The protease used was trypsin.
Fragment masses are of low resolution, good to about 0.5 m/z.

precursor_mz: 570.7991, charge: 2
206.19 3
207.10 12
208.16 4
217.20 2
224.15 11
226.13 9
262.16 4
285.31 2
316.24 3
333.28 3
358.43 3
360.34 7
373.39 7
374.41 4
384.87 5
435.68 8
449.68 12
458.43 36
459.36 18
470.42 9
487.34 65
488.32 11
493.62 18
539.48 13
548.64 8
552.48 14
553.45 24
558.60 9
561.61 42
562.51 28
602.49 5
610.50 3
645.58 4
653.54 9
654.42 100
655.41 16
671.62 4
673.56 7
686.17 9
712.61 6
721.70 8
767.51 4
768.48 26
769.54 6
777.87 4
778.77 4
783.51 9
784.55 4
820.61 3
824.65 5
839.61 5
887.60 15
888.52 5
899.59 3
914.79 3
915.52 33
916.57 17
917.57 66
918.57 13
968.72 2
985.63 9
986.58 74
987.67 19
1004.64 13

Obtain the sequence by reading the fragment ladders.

Precursor (2+) at m/z 570.7991: neutral mass 1139.584 Da.

y ions, from the C-terminus, starting at water plus a proton (19.018):
y ion 226.13: +207.11 = a gap (residues unknown)
y ion 373.39: +147.26 = F
y ion 487.34: +113.95 = N
y ion 602.49: +115.15 = D
y ion 673.56: +71.07 = A
y ion 820.61: +147.05 = F
y ion 917.57: +96.96 = P
What is left from the last y ion to MH+: 223.02 = a gap (residues unknown)

Beginning at a proton (1.007), read the b ions from the N-terminus:
b ion 224.15: +223.14 = a gap (residues unknown)
b ion 539.48: +315.33 = a gap consistent with E + W
b ion 654.42: +114.94 = D
b ion 768.48: +114.06 = N
b ion 915.52: +147.04 = F
b ion 986.58: +71.06 = A
Subtracting water and the last b ion from MH+: 136.00 = a gap (residues unknown)

Result: [gap 223.14]PFADNFA[gap 136.00], incomplete where a mass is shown.

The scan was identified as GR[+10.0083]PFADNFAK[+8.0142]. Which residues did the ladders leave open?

The gap of 223.14 is GR[+10.0083], calculated 223.131.
The gap of 136.00 is K[+8.0142], calculated 136.109.
The peptide's calculated mass is 1139.584 Da.

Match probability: 99%
Annotation:
b2-18 206.19
b2-17 207.10
b2 224.15
y2 226.13
y3 373.39
b8(2+) 458.43
y4-17 470.42
y4 487.34
y4 iso1 488.32
b5 539.48
precursor-18(2+) 561.61
y5 602.49
b6 654.42
y6 673.56
b7 768.48
b7 iso1 769.54
y7 820.61
y8-18 899.59
b8 915.52
b8 iso1 916.57
y8 917.57
y8 iso1 918.57
b9 986.58
b9 iso1 987.67